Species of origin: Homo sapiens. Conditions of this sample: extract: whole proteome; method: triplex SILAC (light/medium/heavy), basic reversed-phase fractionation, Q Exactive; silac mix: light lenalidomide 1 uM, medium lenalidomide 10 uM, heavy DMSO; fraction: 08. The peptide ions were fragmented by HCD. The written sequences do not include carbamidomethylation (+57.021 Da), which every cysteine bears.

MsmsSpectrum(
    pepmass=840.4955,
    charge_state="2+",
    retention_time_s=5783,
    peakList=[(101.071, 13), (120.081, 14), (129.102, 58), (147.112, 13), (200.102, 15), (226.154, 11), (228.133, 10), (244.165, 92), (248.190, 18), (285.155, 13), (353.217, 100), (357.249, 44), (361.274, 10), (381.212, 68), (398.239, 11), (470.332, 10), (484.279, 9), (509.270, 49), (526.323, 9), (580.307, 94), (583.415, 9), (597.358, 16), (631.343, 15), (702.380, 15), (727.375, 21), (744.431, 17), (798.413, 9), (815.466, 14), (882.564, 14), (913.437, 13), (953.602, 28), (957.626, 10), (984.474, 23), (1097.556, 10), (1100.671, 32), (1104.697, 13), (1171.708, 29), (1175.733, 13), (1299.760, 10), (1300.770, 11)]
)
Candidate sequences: {"(pyro)-QLGVQAFADALLIIPK": 0.90}
Modified residues: cyclisation to pyroglutamate on the N-terminus
Formula: C80H130N18O21
Calculated monoisotopic mass: 1678.9658 Da
Cleavages seen: 12 of 15
Taxon: Homo sapiens
Neutral mass: 1678.976 Da
Ion assignments:
101.071 immonium Q
120.081 immonium F
129.102 y1-H2O
147.112 y1
200.102 int QA
226.154 y2-H2O
228.133 int VQ
244.165 y2
285.155 int GVQ
353.217 a4
357.249 y3
381.212 b4
398.239 int LGVQ
470.332 y4
509.270 b5
580.307 b6
583.415 y5
727.375 b7
798.413 b8
882.564 y8
913.437 b9
953.602 y9
984.474 b10
1097.556 b11
1100.671 y10
1171.708 y11
1299.760 y12
1300.770 y12 isotope